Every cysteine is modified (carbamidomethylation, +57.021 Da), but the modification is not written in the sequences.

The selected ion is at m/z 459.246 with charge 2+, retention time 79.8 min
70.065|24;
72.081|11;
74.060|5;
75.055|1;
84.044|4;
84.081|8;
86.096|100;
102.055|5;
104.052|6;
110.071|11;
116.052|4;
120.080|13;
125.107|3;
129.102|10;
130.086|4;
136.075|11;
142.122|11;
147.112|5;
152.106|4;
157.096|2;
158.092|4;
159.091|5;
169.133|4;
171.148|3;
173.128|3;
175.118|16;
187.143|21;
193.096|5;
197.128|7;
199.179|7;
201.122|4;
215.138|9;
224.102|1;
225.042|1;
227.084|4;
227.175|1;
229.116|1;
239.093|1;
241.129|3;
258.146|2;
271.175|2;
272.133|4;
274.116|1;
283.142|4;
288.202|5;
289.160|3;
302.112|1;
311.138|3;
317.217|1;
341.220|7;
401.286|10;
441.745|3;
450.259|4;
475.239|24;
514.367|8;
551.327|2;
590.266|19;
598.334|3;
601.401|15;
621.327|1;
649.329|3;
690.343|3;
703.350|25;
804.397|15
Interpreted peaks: imm T 74.06, imm L/I 86.10, y1-NH3 158.09, imm W 159.09, y1 175.12, a2 187.14, b2-H2O 197.13, LD-CO internal 201.12, b2 215.14, LD internal 229.12, y2-NH3 272.13, DW-CO internal 274.12, y2 289.16, DW internal 302.11, y3 475.24, y4 590.27, y5 703.35, y6 804.40
Top hit: LTLDWNR (confident)
Molecular formula: C41H64N12O12
Intensity explained: 51%
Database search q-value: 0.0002
Organism: Mytilus edulis

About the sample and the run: Origin (species): Mytilus edulis. Digestive gland mitochondria; Pro-Q Diamond phosphoprotein enrichment; short SDS-PAGE, in-gel reduction, alkylation, trypsin digestion, StageTip cleanup; nano-LC reversed phase ESI-MS/MS on Q Exactive Plus, label-free. Sample details: material: digestive gland mitochondria; extract: phosphoprotein enrichment; treatment: normoxic control. Protease: trypsin.